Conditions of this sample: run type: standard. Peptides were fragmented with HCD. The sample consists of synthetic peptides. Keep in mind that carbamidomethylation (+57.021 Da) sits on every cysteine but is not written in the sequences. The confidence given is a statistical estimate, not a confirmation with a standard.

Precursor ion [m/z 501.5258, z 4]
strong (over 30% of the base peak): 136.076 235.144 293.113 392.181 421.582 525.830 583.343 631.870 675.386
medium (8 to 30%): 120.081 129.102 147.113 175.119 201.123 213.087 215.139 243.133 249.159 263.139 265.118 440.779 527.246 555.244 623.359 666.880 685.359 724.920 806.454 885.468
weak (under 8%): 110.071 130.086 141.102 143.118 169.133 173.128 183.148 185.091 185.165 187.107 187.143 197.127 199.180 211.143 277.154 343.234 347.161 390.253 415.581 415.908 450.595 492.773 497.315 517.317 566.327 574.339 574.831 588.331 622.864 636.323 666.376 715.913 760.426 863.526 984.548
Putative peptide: YEVYVSPDGLTHRLVVR - 0.99
Molecular formula: C91H143N25O26; Precursor mass error: +5.2 ppm; Explained intensity: 78%; Bond coverage: 11 of 16
Marked peaks:
- immonium H, 110.071
- immonium Y, 136.076
- y1, 175.119
- int SP, 185.091
- int VS, 187.107
- int LT-CO, 187.143
- int LT-H2O, 197.127
- int PD, 213.087
- int LT, 215.139
- int VY-CO, 235.144
- int VY, 263.139
- a2, 265.118
- b2, 293.113
- y6(2+), 390.253
- b3, 392.181
- y11(3+), 421.582
- y7(2+), 440.779
- y12(3+), 450.595
- y8(2+), 497.315
- y9-NH3(2+), 517.317
- y9(2+), 525.830
- a4, 527.246
- b4, 555.244
- y10-H2O(2+), 574.339
- y10-NH3(2+), 574.831
- y10(2+), 583.343
- y11-H2O(2+), 622.864
- y11-NH3(2+), 623.359
- y11(2+), 631.870
- y12-H2O(2+), 666.376
- y12(2+), 675.386
- y13-H2O(2+), 715.913
- y13(2+), 724.920
- y14(2+), 806.454
- y7-NH3, 863.526